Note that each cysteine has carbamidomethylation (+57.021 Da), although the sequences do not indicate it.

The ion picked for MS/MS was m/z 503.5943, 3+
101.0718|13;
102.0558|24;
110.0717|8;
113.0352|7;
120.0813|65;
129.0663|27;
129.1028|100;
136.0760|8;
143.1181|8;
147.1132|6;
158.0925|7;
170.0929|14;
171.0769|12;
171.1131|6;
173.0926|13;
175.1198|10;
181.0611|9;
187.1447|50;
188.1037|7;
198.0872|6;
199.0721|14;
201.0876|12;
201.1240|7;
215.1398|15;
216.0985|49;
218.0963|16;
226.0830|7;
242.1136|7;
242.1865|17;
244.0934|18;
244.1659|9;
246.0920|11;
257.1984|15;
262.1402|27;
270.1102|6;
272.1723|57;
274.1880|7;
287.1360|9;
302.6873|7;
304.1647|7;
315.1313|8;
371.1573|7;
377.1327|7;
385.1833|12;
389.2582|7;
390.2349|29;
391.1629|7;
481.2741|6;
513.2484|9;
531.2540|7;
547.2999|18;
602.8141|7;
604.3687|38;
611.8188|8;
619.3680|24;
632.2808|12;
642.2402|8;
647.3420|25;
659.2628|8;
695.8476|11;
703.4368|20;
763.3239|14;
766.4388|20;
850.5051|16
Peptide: TNAENEFVTIKKD (near certain)
Mass error: +6.1 ppm
Share of listed intensity explained: 40%
From protein: Keratin, type II cytoskeletal 1 (KRT1, P04264)
Location: 278-290
Species: Homo sapiens
Precursor neutral mass: 1507.761 Da
Identified fragments: {"120.0813": "imm F", "216.0985": "b2+", "604.3687": "y5+", "390.2349": "y3+", "262.1402": "y2+", "647.3420": "y11++", "102.0558": "imm E", "703.4368": "y6+", "547.2999": "y9++", "850.5051": "y7+", "199.0721": "b2-NH3+", "695.8476": "y12-NH3++", "287.1360": "b3+", "659.2628": "b6+", "642.2402": "b6-NH3+", "611.8188": "y10++", "315.1313": "int NAE", "602.8141": "y10-H2O++", "302.6873": "y5++", "391.1629": "int NEF", "188.1037": "a2+", "270.1102": "b3-NH3+", "198.0872": "b2-H2O+", "481.2741": "y8-H2O++"}

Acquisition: Sample from Homo sapiens. Fragmentation was done with HCD.